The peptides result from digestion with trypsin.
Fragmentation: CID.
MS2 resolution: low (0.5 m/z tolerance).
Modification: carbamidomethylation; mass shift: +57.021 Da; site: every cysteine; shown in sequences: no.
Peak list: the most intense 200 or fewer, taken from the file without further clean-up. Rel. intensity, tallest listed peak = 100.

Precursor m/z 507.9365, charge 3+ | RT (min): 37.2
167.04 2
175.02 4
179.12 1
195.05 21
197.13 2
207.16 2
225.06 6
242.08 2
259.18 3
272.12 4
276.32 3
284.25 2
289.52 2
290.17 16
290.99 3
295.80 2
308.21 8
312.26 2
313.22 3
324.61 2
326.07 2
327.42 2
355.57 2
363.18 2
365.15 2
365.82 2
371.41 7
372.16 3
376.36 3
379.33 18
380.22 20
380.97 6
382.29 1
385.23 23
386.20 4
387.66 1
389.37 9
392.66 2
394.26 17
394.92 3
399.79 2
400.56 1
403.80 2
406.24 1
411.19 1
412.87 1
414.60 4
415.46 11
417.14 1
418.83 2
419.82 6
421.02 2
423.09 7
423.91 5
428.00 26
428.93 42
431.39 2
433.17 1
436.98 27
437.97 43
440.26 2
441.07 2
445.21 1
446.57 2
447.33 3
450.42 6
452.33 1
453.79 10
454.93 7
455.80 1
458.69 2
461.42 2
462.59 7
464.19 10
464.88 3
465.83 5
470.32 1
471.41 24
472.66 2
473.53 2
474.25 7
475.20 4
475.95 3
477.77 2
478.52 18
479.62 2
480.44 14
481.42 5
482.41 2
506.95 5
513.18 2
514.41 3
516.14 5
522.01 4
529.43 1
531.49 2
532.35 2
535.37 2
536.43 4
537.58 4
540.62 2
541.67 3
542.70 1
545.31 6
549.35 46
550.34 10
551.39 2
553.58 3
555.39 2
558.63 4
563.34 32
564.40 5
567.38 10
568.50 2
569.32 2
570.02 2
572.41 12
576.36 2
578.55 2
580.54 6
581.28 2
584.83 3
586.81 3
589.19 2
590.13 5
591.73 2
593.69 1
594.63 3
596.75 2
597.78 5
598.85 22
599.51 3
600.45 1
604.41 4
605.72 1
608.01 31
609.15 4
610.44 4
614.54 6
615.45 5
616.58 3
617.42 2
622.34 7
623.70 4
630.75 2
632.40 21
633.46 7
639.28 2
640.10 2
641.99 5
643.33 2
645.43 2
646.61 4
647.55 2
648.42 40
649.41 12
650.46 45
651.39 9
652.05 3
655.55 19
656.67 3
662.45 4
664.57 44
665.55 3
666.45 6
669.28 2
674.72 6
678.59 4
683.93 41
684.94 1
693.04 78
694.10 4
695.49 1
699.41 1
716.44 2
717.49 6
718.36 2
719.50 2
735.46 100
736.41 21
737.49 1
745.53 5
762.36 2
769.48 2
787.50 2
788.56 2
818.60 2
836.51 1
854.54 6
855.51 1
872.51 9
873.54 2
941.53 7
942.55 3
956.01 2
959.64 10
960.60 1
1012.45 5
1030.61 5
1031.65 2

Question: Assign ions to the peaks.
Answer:
  195.05 b2 or y3(2+)
  276.32 y2
  290.17 b3-H2O
  308.21 b3
  379.33 b4
  385.23 b8-H2O(2+)
  389.37 y3
  394.26 b8(2+)
  428.00 y7-H2O(2+)
  428.93 b9-H2O(2+)
  436.98 y7(2+)
  437.97 b9(2+)
  471.41 y8-H2O(2+)
  478.52 b10-H2O(2+)
  480.44 y8(2+)
  549.35 y4
  550.34 y4 isotope
  563.34 b6
  564.40 b6 isotope
  567.38 b11(2+)
  572.41 y10(2+)
  598.85 y11-H2O(2+)
  608.01 y11(2+)
  632.40 b7-H2O
  633.46 b7-H2O isotope
  648.42 y5
  649.41 y5 isotope
  650.46 b7
  651.39 b7 isotope
  655.55 y12-H2O(2+)
  664.57 y12(2+)
  683.93 y13-H2O(2+)
  693.04 y13(2+)
  735.46 y6
  736.41 y6 isotope
  872.51 y7
  873.54 y7 isotope
  959.64 y8
  960.60 y8 isotope
  1030.61 y9
  1031.65 y9 isotope

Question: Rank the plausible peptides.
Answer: {"HGLAIASHSVCLTR": 0.99}

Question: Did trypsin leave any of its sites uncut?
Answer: No missed cleavages.

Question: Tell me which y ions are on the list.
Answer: y2, y3, y4, y5, y6, y7, y8, y9, y10, y11, y12 and y13.

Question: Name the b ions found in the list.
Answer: b3, b4, b6, b7, b8, b9 and b11.

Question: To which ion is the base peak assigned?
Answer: The annotation at m/z 735.46 is y6, which stands for the last 6 residues (SVCLTR), charge 1+.